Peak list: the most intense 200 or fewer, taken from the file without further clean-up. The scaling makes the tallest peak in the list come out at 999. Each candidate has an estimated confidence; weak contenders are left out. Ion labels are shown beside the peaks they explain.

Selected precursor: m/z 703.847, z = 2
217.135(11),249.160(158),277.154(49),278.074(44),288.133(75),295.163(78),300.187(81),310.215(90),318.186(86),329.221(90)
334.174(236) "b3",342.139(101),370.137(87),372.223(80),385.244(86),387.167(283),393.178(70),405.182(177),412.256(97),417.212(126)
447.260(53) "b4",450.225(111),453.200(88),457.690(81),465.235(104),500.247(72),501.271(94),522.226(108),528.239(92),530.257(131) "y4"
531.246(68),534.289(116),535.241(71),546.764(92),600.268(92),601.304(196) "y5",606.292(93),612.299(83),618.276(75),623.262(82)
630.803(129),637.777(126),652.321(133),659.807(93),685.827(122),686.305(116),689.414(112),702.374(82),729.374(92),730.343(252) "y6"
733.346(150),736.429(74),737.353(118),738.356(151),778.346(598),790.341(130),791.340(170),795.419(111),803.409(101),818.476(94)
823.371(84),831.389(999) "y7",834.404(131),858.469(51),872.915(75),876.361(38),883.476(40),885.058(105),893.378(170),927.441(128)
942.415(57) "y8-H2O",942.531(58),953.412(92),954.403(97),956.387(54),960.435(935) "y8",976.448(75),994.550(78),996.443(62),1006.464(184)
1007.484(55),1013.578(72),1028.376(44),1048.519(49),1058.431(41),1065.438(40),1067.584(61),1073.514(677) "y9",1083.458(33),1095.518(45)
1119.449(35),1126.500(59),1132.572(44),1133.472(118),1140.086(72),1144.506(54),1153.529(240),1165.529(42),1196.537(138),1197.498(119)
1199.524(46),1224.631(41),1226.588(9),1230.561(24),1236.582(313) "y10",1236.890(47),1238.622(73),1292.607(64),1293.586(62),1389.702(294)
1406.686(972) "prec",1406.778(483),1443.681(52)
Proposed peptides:
#1 GLYLETEAGYYK [0.99]
Molecular formula: C66H95N13O21; Backbone bonds with an ion: 7 of 11; Protein: von Willebrand factor (VWF, P04275); Protein's organism: Homo sapiens; Observed mass: 1405.679 Da

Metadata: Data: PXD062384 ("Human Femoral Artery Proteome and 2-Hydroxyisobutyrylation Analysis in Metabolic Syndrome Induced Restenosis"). Taxon: Homo sapiens. Enzyme used for proteolysis: trypsin. Acquisition was done on timsTOF Pro. The software merged each recognised isotope cluster into one peak at charge 1.